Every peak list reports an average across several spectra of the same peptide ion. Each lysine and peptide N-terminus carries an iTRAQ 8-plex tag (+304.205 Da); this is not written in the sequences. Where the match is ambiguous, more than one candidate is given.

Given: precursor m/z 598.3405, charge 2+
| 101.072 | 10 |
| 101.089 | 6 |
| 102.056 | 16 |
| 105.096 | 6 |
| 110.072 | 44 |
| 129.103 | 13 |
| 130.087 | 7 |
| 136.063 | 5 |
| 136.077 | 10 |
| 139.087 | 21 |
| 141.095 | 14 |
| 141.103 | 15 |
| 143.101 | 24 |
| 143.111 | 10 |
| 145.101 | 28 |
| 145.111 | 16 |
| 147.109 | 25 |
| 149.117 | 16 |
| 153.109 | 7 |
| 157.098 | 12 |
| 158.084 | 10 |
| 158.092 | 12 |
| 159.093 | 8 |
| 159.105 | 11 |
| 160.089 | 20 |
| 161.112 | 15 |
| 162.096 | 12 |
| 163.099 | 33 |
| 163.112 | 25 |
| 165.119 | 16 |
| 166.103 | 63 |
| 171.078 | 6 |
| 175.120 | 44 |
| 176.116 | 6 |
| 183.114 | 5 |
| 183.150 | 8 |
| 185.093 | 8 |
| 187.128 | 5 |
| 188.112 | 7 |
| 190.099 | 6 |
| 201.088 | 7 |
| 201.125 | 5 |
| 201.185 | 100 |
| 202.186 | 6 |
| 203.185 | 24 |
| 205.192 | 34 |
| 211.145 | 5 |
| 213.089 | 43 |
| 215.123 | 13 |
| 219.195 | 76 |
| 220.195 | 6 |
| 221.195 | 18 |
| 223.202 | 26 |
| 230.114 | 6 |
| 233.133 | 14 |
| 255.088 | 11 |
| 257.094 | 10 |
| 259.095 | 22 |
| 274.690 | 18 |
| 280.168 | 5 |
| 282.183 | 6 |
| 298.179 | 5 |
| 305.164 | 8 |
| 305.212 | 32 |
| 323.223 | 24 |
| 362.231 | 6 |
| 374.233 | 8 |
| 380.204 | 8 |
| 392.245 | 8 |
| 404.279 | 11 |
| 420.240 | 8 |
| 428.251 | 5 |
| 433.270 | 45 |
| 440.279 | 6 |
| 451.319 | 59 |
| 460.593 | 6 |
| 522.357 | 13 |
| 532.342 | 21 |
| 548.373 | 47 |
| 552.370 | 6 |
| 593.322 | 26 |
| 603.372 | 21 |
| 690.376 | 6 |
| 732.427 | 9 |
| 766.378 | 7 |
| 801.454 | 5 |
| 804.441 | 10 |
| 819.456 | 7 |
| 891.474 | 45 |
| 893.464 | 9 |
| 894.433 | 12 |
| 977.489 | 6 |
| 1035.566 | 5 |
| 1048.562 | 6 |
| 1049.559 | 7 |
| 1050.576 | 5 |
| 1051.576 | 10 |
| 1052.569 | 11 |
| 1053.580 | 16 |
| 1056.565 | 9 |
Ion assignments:
| m/z | ion |
|---|---|
| 175.120 | y_1 +R |
| 603.372 | y_5 |
| 804.441 | y_7 +SN |
| 392.245 | b_1 +S |
| 593.322 | b_3 +SN |
| 690.376 | b_4 +P |
| 158.092 | y_1-NH3 |
| 305.164 | y_2-NH3 |
| 305.212 | cleaved tag |
Sequences that fit: {"SSNPLAFR": 0.90}
Formula: C46[13C]7H86N15[15N]O15
Calculated monoisotopic mass: 1194.6664 Da
Intensity explained: 10%
Bond coverage: 4 of 7
Protein match: Xylose isomerase (xylA, P00944)

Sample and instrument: The biological material was derived from Escherichia coli. Ion dissociation was performed by HCD.